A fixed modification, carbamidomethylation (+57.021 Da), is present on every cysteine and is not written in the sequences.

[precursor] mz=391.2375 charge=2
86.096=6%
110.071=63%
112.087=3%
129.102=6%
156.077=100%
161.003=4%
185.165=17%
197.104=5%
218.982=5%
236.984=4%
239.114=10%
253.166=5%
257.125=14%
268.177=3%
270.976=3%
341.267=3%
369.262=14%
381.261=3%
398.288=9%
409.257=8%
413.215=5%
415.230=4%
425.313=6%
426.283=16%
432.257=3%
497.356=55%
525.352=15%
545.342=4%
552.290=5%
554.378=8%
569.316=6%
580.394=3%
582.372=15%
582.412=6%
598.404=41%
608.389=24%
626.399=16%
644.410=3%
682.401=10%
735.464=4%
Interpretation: VIRGVTH
Probability: 0.99
Modified residues: none
Chemical formula: C34H60N12O9
Backbone bonds with an ion: 6 of 6
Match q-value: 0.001
Protein's organism: Caenorhabditis elegans
Precursor neutral mass: 780.460 Da
Termini: one end was not made by the enzyme
Order not fixed by the main ion series: none
Annotation: y1 = 156.077; Imm-H = 110.071; a5 = 497.356; a6 = 598.404; b6-H2O = 608.389; a2 = 185.165; b6 = 626.399; b4 = 426.283; b5 = 525.352; y2 = 257.125; b3 = 369.262; y6 = 682.401; y2-H2O = 239.114; a4 = 398.288; b4-NH3 = 409.257; Imm-L/I = 86.096; y5 = 569.316; y5-NH3 = 552.290; y4 = 413.215; Imm-R-NH3 = 112.087; a3 = 341.267

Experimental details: The sample originates from Caenorhabditis elegans. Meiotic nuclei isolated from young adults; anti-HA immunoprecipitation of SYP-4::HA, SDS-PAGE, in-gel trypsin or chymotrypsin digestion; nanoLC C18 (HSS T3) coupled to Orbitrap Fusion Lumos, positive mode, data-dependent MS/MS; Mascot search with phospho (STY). Experimental condition: strain: syp-4::ha(ie29); gfp::cosa-1(meIs8); genotype: HA-tagged SYP-4, GFP-tagged COSA-1; material: meiotic nuclei from germline; time: young adult (48 hours after L1); medium: peptone-enriched nematode growth medium with E. coli OP50; treatment: bait: anti-HA antibody (SYP-4::HA); extract: anti-HA immunoprecipitation, in-gel digestion. Proteins were proteolysed with chymotrypsin.